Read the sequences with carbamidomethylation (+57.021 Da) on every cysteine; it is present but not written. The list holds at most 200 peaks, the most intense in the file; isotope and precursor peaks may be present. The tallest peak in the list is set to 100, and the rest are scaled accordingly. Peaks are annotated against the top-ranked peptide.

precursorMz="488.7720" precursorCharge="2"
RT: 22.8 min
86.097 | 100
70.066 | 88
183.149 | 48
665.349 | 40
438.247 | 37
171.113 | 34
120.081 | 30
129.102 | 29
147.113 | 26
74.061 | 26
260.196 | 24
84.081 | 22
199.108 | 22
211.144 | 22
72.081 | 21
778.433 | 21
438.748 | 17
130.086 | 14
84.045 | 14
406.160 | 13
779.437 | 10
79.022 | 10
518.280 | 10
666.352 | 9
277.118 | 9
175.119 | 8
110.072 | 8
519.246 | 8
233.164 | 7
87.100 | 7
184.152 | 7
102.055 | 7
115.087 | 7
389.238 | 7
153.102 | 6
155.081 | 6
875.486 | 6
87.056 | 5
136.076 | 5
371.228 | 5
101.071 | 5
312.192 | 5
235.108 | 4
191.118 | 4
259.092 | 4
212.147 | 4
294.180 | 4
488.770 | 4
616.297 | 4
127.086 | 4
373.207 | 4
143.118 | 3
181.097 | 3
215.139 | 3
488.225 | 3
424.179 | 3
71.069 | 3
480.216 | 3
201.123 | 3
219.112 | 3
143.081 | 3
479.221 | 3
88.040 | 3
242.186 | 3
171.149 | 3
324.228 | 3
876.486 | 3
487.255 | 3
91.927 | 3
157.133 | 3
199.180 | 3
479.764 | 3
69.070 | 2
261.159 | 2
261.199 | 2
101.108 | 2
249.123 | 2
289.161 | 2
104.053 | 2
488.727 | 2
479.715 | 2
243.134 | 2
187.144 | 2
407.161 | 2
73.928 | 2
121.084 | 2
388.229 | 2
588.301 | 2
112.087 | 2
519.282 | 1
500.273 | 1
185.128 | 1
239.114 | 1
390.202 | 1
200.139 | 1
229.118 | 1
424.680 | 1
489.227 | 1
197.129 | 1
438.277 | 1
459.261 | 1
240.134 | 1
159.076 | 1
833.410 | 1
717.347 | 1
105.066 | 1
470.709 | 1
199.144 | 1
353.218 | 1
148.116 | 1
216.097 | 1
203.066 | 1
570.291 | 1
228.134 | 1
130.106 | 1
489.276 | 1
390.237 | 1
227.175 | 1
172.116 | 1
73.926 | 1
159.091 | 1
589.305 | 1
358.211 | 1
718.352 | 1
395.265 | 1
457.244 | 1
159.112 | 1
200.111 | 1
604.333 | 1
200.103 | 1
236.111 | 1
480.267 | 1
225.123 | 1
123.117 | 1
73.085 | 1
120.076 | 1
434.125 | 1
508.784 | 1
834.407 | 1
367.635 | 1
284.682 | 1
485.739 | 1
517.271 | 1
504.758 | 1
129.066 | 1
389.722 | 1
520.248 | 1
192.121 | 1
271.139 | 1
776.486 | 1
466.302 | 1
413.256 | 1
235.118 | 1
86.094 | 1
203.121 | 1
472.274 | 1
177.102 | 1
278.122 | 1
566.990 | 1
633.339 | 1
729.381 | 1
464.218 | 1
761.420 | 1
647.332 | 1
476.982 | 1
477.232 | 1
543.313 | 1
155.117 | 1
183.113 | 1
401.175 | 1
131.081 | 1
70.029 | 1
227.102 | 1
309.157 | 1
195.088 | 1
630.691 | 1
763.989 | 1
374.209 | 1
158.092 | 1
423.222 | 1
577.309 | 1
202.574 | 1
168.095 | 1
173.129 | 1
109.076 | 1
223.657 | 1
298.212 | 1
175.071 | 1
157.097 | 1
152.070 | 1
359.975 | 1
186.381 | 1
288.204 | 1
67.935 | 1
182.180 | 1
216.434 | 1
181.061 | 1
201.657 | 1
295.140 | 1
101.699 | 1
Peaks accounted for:
| m/z | ion |
|---|---|
| 147.113 | y1 |
| 260.196 | y2 |
| 389.238 | y3 |
| 518.280 | y4 |
| 665.349 | y5 |
| 778.433 | y6 |
| 389.722 | y6^2+ |
| 875.486 | y7 |
| 438.247 | y7^2+ |
| 199.108 | b2 |
| 312.192 | b3 |
| 459.261 | b4 |
| 588.301 | b5 |
| 717.347 | b6 |
| 129.102 | y1-H2O |
| 130.086 | y1-NH3 |
| 242.186 | y2-H2O |
| 371.228 | y3-H2O |
| 500.273 | y4-H2O |
| 647.332 | y5-H2O |
| 181.097 | b2-H2O |
| 294.180 | b3-H2O |
| 570.291 | b5-H2O |
| 74.061 | a1 |
| 171.113 | a2 |
| 479.764 | p-H2O^2+ |
| 488.770 | p^2+ |
| 183.149 | PI-CO internal |
| 211.144 | PI internal |
| 215.139 | EL-CO internal |
| 225.123 | EL-H2O internal |
| 233.164 | IF-CO internal |
| 243.134 | EL internal |
| 249.123 | FE-CO internal |
| 259.092 | EE internal |
| 261.159 | IF internal |
| 277.118 | FE internal |
| 358.211 | PIF internal |
| 390.202 | IFE internal |
| 406.160 | FEE internal |
| 487.255 | PIFE internal |
| 519.246 | IFEE internal |
| 616.297 | PIFEE internal |
| 729.381 | PIFEEL internal |
| 70.066 | immonium P |
| 84.045 | immonium E-H2O |
| 84.081 | immonium K-NH3 |
| 86.097 | immonium L/I |
| 101.108 | immonium K |
| 102.055 | immonium E |
| 120.081 | immonium F |
| 71.069 | immonium P isotope |
| 87.100 | immonium L/I isotope |
| 121.084 | immonium F isotope |
| 130.106 | y1-H2O isotope |
| 148.116 | y1 isotope |
| 172.116 | a2 isotope |
| 184.152 | PI-CO internal isotope |
| 212.147 | PI internal isotope |
| 261.199 | y2 isotope |
| 278.122 | FE internal isotope |
| 407.161 | FEE internal isotope |
| 438.748 | y7^2+ isotope |
| 480.267 | p-H2O^2+ isotope |
| 489.276 | p^2+ isotope |
| 519.282 | y4 isotope |
| 520.248 | IFEE internal isotope |
| 589.305 | b5 isotope |
| 666.352 | y5 isotope |
| 718.352 | b6 isotope |
| 779.437 | y6 isotope |
| 876.486 | y7 isotope |
Candidate: TPIFEELK
Confidence in the match: high, 99%
Other candidates: none
Modified residues: none
Formula: C46H73N9O14
Share of listed intensity explained: 78%
Backbone bonds with an ion: 7 of 7
Protein: Histidine--tRNA ligase (hisS, O26346)
Position in protein: 41-48
Species: Methanothermobacter thermautotrophicus
Residues the ladder does not order: none

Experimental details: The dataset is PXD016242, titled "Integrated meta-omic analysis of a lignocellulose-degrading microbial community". The sample: organism: SEM1b microbial consortium (Ruminiclostridium thermocellum, Coprothermobacter proteolyticus, Methanothermobacter thermautotrophicus and others); material: cells from culture; medium: spruce cellulose medium; time: 13 h. Proteins were proteolysed with trypsin. The instrument was Q Exactive, and the fragmentation method was HCD.